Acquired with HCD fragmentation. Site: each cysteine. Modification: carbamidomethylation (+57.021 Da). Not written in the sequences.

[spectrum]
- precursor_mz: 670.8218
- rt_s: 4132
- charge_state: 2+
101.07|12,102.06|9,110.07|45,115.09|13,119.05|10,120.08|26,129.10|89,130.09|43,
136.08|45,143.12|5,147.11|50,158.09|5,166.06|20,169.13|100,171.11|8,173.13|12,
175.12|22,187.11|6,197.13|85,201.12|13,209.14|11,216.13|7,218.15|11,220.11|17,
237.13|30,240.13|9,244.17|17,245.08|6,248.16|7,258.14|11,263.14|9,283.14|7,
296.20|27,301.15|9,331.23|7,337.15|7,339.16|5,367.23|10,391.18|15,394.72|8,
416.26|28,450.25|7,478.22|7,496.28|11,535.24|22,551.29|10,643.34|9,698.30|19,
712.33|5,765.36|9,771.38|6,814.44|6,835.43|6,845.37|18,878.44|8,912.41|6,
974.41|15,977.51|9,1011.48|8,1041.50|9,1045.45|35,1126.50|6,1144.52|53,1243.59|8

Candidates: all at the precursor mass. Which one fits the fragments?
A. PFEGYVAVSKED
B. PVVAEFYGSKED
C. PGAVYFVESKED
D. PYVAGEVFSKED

Selected: B, PVVAEFYGSKED.

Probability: 0.99
Assigned peaks: 391.18 y3; 478.22 y4; 535.24 y5; 698.30 y6; 845.37 y7; 974.41 y8; 1045.45 y9; 1144.52 y10; 1243.59 y11; 197.13 b2; 296.20 b3; 367.23 b4; 496.28 b5; 643.34 b6; 245.08 y2-H2O; 1126.50 y10-H2O; 169.13 a2; 143.12 int. VA-CO; 171.11 int. VA; 216.13 int. SK; 240.13 int. KE-H2O; 258.14 int. KE; 102.06 imm. E; 120.08 imm. F; 136.08 imm. Y